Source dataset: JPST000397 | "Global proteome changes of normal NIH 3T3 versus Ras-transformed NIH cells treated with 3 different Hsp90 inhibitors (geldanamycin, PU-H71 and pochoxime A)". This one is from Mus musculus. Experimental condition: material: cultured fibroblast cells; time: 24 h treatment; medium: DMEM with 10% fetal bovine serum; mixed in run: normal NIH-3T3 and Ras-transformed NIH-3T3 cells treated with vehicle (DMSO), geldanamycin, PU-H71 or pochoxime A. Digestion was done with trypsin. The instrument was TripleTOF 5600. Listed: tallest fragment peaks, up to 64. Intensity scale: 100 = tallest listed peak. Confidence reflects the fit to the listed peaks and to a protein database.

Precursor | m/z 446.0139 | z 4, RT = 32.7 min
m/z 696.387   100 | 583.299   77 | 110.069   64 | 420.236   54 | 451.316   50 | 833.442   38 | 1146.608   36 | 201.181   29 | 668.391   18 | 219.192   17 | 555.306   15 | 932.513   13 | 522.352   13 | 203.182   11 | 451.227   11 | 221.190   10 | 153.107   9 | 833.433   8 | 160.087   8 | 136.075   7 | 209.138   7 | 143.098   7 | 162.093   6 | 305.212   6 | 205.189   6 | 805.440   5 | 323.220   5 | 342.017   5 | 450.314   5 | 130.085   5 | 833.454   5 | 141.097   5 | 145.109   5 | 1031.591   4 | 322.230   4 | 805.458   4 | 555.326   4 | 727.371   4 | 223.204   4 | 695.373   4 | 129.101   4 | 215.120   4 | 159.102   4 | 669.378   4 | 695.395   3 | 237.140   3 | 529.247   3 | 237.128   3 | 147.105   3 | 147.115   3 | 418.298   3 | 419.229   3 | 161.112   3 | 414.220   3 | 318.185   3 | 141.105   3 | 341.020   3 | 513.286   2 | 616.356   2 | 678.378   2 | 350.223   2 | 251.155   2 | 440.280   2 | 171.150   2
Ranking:
1) (itraq8)-DYIHVVDLAK(itraq8) [99%]
Modifications: an iTRAQ 8-plex tag on the N-terminus and an iTRAQ 8-plex tag on K10
Elemental formula: C68[13C]14H133N19[15N]2O22
Monoisotopic mass: 1780.0344 Da
Bond coverage: 9 of 9
Source protein: UDP-glucose 4-epimerase (Gale, Q8R059)
Taxon: Mus musculus
Measured neutral mass: 1780.026 Da
Stretches of unproven order: none
Annotated peaks: 451.316 is y1; 522.352 is y2; 420.236 is b1; 583.299 is b2; 696.387 is b3; 833.442 is b4; 932.513 is b5; 1031.591 is b6; 1146.608 is b7; 678.378 is b3-H2O; 555.306 is a2; 668.391 is a3; 451.227 is internal HVVD; 110.069 is imm H; 136.075 is imm Y; 305.212 is tag ion